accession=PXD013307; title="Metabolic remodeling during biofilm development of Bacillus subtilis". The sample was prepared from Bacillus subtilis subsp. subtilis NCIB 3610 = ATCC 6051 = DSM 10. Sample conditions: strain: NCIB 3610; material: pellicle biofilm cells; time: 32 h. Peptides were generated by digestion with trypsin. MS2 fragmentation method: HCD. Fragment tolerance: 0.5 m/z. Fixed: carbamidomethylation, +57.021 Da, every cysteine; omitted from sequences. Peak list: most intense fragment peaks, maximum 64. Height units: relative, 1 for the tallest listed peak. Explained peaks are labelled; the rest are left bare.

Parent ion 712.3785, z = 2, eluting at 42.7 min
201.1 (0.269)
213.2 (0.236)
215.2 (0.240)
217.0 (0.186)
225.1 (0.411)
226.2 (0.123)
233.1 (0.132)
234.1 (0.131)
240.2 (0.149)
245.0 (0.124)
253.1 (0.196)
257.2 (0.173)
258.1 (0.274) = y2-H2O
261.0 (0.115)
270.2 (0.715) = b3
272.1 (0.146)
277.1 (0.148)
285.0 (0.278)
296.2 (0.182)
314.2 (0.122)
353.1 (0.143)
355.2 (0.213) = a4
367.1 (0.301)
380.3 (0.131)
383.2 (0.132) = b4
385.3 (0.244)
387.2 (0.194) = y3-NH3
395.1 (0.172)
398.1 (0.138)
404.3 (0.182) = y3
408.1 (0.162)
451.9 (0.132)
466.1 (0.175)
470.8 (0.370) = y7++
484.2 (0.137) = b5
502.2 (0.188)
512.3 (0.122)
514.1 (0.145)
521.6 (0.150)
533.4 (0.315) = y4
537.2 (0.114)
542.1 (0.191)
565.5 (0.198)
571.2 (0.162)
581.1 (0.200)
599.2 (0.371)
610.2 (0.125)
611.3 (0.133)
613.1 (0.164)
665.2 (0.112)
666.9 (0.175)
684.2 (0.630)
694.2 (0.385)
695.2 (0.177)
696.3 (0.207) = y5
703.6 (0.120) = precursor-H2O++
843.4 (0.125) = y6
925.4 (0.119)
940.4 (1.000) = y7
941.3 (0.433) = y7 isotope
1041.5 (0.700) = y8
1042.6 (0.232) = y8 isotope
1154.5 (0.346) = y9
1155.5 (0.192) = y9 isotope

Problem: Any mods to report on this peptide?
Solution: Nope.

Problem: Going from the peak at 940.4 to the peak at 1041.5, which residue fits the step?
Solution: The step is 101.1; threonine (T) has residue mass 101.0 and matches it.

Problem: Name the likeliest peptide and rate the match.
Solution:
1. VAVITPFYEQEK | almost certain

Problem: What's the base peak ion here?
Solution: m/z 940.4, ion y7, the last 7 residues (PFYEQEK), charge 1+.

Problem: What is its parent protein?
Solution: UPF0398 protein YpsA (ypsA, P50838), residues 74 to 85.

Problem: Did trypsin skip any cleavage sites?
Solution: Count: 0.